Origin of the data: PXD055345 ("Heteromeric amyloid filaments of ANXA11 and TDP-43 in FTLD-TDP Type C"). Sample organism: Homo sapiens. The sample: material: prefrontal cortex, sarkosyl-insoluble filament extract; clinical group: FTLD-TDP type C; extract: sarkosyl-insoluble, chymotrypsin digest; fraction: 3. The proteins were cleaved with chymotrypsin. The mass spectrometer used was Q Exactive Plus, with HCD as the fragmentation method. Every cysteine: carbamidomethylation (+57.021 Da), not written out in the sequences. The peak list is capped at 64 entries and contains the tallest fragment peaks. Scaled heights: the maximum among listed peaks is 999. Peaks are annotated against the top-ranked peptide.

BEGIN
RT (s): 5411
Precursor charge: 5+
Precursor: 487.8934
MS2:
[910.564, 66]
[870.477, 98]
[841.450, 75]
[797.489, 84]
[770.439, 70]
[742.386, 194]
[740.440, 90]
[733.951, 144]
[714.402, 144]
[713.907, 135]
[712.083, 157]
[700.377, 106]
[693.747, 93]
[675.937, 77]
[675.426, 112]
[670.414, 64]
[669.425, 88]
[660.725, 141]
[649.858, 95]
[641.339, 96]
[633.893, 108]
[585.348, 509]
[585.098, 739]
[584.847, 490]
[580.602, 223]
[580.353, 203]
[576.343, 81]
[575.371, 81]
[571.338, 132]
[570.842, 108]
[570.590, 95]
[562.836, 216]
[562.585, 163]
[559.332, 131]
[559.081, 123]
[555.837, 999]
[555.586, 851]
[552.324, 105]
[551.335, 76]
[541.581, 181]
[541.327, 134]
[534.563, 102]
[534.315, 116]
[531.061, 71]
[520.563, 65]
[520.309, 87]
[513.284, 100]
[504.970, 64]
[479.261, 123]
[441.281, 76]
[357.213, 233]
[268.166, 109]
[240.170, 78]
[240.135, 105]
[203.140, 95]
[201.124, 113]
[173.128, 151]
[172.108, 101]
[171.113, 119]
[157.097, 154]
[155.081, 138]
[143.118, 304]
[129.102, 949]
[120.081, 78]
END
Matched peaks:
mz,ion
203.14,y2
357.21,y4
669.43,y7
797.49,y8
910.56,y9
633.89,y12^2+
733.95,y14^2+
157.10,b2
841.45,b8
693.75,b19^3+
129.10,a2
Rank 1: VGIARDQTKSIVEKIQAKLPGIA
Assignment confidence: 0.90
Modifications: none
Precursor mass error: +1.4 ppm
Bonds covered: 9 of 22
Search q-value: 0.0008
Observed mass: 2434.431 Da
Order not fixed by the main ion series: V1-G2, I3-T8, S10-I11, V12-K14, A17-L19, P20-G21, I22-A23